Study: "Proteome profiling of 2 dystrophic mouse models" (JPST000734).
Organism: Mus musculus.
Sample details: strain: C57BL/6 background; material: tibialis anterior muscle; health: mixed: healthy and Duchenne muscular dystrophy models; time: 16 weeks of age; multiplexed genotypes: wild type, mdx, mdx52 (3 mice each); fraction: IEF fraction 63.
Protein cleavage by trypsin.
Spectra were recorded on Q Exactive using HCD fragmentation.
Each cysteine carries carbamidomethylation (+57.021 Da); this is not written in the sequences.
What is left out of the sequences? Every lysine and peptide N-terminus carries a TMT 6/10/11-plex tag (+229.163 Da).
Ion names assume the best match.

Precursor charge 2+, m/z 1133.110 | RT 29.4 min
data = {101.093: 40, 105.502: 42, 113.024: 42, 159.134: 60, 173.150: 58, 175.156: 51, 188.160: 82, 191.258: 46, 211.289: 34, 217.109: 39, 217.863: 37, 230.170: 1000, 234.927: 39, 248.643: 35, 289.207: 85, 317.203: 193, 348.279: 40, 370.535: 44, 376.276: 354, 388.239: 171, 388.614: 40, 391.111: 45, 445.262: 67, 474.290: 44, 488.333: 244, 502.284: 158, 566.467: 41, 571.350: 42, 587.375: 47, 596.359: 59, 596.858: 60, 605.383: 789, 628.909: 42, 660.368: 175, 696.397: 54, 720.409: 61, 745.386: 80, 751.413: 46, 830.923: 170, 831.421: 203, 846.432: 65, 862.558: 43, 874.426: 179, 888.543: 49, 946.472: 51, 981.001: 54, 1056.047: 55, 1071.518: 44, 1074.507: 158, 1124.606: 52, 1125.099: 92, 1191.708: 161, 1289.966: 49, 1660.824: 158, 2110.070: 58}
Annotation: 230.170 whole tag; 289.207 a1; 317.203 b1; 376.276 y1; 388.239 b2; 445.262 b3; 474.290 a4; 502.284 b4; 587.375 y4-H2O; 596.359 y8^2; 596.858 y8^2 13C; 605.383 y4; 696.397 y10^2; 720.409 y5; 745.386 b6; 830.923 b13^2; 831.421 b13^2 13C; 846.432 a7; 874.426 b7; 1074.507 b9; 1191.708 y8; 1660.824 b13
Leading candidate: SAGGWGEAEGGKDGTAK
Probability correct: 0.99
Competing matches: none close
Molecular formula: C89[13C]12H160N23[15N]3O32
Monoisotopic mass: 2264.2006 Da
Share of listed intensity explained: 69%
Backbone bonds with an ion: 10 of 16
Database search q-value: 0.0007
Species: Mus musculus
Precursor neutral mass: 2264.205 Da